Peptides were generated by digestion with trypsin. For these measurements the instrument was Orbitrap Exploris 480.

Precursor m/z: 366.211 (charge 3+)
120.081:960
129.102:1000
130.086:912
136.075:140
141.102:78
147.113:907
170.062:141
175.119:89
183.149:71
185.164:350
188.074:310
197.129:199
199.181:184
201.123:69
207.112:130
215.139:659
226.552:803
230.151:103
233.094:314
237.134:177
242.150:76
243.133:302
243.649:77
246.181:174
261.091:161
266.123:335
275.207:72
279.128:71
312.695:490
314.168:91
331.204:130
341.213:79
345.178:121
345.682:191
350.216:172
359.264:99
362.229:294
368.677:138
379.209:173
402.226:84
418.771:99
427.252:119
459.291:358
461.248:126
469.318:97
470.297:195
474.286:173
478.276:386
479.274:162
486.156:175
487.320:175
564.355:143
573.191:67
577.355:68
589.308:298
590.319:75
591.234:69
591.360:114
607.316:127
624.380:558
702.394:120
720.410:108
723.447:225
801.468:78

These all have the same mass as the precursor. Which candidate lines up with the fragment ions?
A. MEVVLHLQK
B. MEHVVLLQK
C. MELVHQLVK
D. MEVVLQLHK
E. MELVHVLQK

Final answer: C, MELVHQLVK. In terms of matched b and y ions, the counts are 3 for A, 3 for B, 10 for C, 3 for D and 8 for E.

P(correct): 99%
What each peak is: y1-H2O 129.102 | y1-NH3 130.086 | y1 147.113 | a2 233.094 | y2 246.181 | b2 261.091 | y5(2+) 312.695 | int LVH 350.216 | y3 359.264 | y6(2+) 362.229 | int HQL 379.209 | y7(2+) 418.771 | y4-NH3 470.297 | y8-H2O(2+) 474.286 | int LVHQ 478.276 | y4 487.320 | y5 624.380 | y6 723.447